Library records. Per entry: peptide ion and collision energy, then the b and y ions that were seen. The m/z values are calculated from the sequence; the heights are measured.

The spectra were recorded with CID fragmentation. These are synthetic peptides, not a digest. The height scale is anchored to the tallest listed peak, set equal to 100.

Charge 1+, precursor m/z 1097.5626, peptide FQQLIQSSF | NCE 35
404.193	15	b3
468.209	6	y4
517.277	38	b4
581.293	10	y5
630.361	95	b5
694.377	8	y6
758.420	64	b6
822.436	21	y7
845.452	62	b7
932.484	100	b8
950.494	2	y8

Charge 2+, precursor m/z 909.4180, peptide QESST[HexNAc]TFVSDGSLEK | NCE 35
258.108	3	b2
345.140	2	b3
389.239	6	y3
417.714	2	y8^2+
432.173	4	b4
476.271	7	y4
533.293	25	y5
541.772	1	y10^2+
648.320	15	y6
693.835	3	y11^2+
735.352	100	y7
736.300	24	b5
737.351	6	y12^2+
780.867	21	y13^2+
834.420	61	y8
837.347	5	b6
845.389	14	y14^2+
981.489	55	y9
1082.536	45	y10
1083.484	18	b8
1170.516	1	b9
1285.543	4	b10
1342.564	2	b11
1386.663	4	y11
1429.597	2	b12
1473.696	3	y12
1560.728	8	y13

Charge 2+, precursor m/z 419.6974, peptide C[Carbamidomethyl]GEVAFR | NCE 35
175.119	11	y1
218.059	25	b2
322.187	32	y2
347.102	79	b3
393.224	100	y3
446.170	23	b4
492.293	88	y4
517.208	7	b5
621.336	42	y5
664.276	4	b6
678.357	14	y6

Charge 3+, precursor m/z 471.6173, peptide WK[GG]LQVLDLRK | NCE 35
147.113	14	y1
208.653	15	y3^2+
215.116	2	b2^2+
266.166	7	y4^2+
271.658	8	b3^2+
303.214	4	y2
322.708	34	y5^2+
335.687	8	b4^2+
372.242	22	y6^2+
385.221	15	b5^2+
416.298	41	y3
429.224	13	b2
436.272	11	y7^2+
441.763	20	b6^2+
492.814	89	y8^2+
499.277	5	b7^2+
531.325	95	y4
542.309	8	b3
555.819	4	b8^2+
613.883	100	y9^2+
633.870	20	b9^2+
644.409	59	y5
670.367	27	b4
743.477	37	y6
769.436	37	b5
871.536	1	y7
882.520	1	b6
997.547	3	b7

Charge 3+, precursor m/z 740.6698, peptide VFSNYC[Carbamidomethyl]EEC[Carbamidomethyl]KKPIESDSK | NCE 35
234.145	6	y2
247.144	3	b2
436.204	2	y4
565.246	1	y5
596.306	2	y10^2+
611.282	2	b5
659.266	17	b10^2+
660.827	2	y11^2+
723.313	8	b11^2+
725.348	2	y12^2+
775.383	12	y7
805.363	10	y13^2+
886.895	9	y14^2+
892.903	3	b14^2+
903.478	1	y8
943.917	14	y15^2+
987.433	100	y16^2+
993.932	65	b16^2+
1060.967	11	y17^2+